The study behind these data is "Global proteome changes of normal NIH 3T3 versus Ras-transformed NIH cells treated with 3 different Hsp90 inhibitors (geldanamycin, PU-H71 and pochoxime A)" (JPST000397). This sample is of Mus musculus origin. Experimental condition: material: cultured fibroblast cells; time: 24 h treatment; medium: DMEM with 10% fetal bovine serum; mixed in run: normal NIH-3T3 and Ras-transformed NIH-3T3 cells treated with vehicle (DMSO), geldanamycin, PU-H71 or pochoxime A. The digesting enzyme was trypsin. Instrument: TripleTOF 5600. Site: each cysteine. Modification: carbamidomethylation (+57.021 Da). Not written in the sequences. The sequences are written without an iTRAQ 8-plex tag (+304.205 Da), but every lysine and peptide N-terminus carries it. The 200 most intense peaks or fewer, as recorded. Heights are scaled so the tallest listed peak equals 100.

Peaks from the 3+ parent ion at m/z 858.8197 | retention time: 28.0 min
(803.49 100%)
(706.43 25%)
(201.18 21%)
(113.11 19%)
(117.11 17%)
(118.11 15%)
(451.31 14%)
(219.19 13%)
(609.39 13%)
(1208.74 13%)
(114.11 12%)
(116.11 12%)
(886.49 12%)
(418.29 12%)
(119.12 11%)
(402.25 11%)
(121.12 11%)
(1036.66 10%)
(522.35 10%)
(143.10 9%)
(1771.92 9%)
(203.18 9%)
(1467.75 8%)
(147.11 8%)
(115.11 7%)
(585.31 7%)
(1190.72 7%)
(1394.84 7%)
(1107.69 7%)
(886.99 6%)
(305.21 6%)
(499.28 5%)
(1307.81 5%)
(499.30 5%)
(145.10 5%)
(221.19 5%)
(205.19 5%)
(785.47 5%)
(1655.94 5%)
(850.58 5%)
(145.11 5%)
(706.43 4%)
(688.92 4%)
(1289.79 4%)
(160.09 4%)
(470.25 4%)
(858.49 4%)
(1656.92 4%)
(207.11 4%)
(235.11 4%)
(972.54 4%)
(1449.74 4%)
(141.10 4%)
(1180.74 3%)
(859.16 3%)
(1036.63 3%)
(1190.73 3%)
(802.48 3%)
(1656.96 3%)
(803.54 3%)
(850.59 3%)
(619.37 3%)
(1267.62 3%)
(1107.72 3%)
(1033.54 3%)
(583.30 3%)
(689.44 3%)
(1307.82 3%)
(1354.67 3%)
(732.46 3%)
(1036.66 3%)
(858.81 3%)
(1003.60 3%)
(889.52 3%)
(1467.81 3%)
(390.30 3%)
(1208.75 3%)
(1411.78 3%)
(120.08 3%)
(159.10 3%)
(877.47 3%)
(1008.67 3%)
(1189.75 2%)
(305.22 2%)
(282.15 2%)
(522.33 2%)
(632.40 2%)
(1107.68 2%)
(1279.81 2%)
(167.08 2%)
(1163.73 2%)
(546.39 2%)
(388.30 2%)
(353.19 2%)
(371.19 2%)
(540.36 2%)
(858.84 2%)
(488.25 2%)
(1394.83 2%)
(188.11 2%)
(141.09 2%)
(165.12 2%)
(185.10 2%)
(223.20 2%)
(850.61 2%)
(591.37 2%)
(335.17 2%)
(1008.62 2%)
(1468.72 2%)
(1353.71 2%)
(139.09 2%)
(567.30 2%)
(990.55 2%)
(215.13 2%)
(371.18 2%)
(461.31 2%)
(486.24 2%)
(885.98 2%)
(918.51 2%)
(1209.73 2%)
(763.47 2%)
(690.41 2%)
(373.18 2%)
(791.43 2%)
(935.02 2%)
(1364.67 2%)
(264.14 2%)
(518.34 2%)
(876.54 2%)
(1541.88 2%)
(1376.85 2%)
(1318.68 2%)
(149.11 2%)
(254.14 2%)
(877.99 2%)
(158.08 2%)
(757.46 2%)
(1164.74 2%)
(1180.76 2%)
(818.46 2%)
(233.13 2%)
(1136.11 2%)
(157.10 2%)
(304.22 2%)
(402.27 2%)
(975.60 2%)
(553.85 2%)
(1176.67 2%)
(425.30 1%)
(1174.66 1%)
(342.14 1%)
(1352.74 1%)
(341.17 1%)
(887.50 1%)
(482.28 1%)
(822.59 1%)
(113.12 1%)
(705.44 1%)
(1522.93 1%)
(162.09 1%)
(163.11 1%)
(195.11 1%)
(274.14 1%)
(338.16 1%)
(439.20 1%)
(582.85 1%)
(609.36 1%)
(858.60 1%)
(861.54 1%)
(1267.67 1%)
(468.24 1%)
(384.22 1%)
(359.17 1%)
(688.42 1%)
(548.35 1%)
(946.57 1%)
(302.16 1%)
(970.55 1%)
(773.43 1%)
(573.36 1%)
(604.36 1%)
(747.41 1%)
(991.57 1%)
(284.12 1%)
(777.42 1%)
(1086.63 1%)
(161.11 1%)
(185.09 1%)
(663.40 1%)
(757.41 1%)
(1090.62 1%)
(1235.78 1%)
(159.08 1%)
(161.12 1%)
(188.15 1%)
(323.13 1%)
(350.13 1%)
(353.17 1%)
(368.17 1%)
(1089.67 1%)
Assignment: LKGEATVSFDDPPSAK (confidence 99%)
Formula: C94[13C]21H188N27[15N]3O35
Mass error: -3.7 ppm
Share of listed intensity explained: 49%
Backbone bonds with an ion: 14 of 15
Neutral mass: 2573.437 Da
Residues whose order the peaks leave open: G3-E4
Peak identities:
tag reporter 113.11
tag reporter 113.12
tag reporter 114.11
tag reporter 115.11
tag reporter 116.11
tag reporter 117.11
tag reporter 118.11
tag reporter 119.12
tag reporter 121.12
SA internal 159.08
PP internal 195.11
SF internal 235.11
tag ion 305.21
SFD internal 350.13
a1 390.30
y5²⁺ 402.25
b1 418.29
y1 451.31
y2 522.35
y3-H2O 591.37
y3 609.39
KGE internal 619.37
y4-H2O 688.42
b8-H2O²⁺ 688.92
y4 706.43
y5-H2O 785.47
y5 803.49
a2 822.59
b2 850.59
b11-H2O²⁺ 877.47
b11²⁺ 886.49
b11²⁺ 13C 886.99
b11²⁺ 13C2 887.50
y6 918.51
b12²⁺ 935.02
y7 1033.54
b4 1036.66
b5-H2O 1089.67
b5 1107.69
a6 1180.74
b6-H2O 1190.73
b6 1208.75
a7 1279.81
b7-H2O 1289.79
b7 1307.81
b8-H2O 1376.85
b8 1394.84
y11-H2O 1449.74
y11 1467.75
b9 1541.88
b10 1656.92